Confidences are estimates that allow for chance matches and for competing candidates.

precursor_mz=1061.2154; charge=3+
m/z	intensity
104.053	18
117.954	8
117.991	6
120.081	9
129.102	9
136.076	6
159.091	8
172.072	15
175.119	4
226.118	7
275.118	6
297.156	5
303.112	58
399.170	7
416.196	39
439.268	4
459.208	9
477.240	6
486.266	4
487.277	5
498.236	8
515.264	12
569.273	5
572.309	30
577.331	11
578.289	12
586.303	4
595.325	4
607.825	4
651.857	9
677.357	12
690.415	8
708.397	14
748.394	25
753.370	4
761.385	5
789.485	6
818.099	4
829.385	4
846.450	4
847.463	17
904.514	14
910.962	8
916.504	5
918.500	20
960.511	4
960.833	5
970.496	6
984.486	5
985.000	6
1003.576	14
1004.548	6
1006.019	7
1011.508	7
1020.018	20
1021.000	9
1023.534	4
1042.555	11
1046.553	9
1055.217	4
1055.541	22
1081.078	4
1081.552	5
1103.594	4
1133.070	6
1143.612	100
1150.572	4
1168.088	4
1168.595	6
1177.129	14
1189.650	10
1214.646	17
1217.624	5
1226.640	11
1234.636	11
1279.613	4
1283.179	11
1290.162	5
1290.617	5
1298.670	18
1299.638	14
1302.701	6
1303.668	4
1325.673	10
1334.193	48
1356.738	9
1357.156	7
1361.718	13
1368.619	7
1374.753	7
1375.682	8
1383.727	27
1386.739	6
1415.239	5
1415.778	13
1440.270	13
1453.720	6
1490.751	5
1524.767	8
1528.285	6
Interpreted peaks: y1+ +R 175.119, y5+ 477.240, y6+ +T 578.289, y7+ +V 677.357, y8+ +A 748.394, y9+ +V 847.463, y10+ +A 918.500, y11+ +Q 1046.553, y12+ +P 1143.612, y12++ 572.309, y13+ +A 1214.646, y13++ 607.825, y14+ +F 1361.718, y15+ +E 1490.751, y21++ 1103.594, y22++ +F 1177.129, y23++ +D 1234.636, y24++ +Q 1298.670, y25++ +A 1334.193, y26++ +V 1383.727, y27++ +L 1440.270, y27+++ 960.511, b2+ +NG 172.072, b3+ +M 303.112, b4+ +L 416.196, b5+ +V 515.264, b6+ +A 586.303, b8+ +QD 829.385, b11+ +FFR 1279.613, b13++ +KN 761.385, b15++ +GL 846.450, b16++ +E 910.962, b17++ +F 984.486, b18++ +A 1020.018, b21++ +PQA 1168.088, b22++ +V 1217.624, y22-NH3++ 1168.595, y24-NH3++ 1290.162, y25-NH3++ 1325.673, b4-NH3+ 399.170, b5-NH3+ 498.236, b6-NH3+ 569.273, b18-NH3++ 1011.508, a3+ 275.118, prec-H2O+++ 1055.217, prec-NH3+++ 1055.541, internal PQ 226.118, internal APQ 297.156, imm(M) 104.053, imm(F) 120.081
First choice: NGMLVAQDFFRKNGLEFAPQAVAVTGTGSR
Match confidence: 99%
Mods: none; Formula: C140H221N41O42S; Theoretical neutral mass: 3180.6139 Da; Precursor mass error: +3.3 ppm; Explained intensity: 66%; From protein: Glucose-6-phosphate isomerase (pgi, B2UNS2); Residues: 179-208; Precursor neutral mass: 3180.624 Da; Stretches of unproven order: N1-G2, F10-R11, K12-N13, G14-L15, G26-S29

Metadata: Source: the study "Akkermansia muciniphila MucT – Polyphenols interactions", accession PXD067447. The sample was sourced from Akkermansia muciniphila ATCC BAA-835. The sample was digested using trypsin. The spectra come from Orbitrap Exploris 480, and fragmentation was by HCD.